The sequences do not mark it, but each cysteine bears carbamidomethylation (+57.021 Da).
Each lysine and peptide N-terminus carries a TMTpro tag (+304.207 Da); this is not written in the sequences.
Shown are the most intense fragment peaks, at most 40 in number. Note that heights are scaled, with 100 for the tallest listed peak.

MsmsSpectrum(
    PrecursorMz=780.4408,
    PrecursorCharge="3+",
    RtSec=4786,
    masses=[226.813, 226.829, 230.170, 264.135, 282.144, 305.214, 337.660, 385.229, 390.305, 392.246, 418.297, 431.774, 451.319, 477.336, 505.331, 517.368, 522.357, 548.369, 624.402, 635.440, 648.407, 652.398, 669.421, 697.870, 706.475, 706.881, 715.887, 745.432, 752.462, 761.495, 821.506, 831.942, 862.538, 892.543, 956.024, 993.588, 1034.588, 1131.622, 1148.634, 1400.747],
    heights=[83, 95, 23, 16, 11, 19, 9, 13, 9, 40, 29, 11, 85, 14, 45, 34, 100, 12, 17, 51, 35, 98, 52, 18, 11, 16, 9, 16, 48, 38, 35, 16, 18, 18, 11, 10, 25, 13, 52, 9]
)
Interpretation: LVMLTGDNPTTAN(deam)AIAK - 0.99
PTMs: deamidation on N13 | Calculated monoisotopic mass: 2338.3063 Da | Precursor error: -2.5 ppm | Bonds covered: 14 of 16 | Stretches of unproven order: G6-D7, P9-T10
Ions assigned: tag ion at 305.21 | a1 at 390.31 | b1 at 418.30 | y1 at 451.32 | y2-NH3 at 505.33 | b2 at 517.37 | y2 at 522.36 | y3 at 635.44 | b3 at 648.41 | y4 at 706.48 | b4 at 761.50 | y5 at 821.51 | b5 at 862.54 | y6 at 892.54 | y7 at 993.59 | b7 at 1034.59 | b8 at 1148.63

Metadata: Peptides were produced with trypsin as the protease. Instrument of acquisition: Orbitrap Fusion Lumos.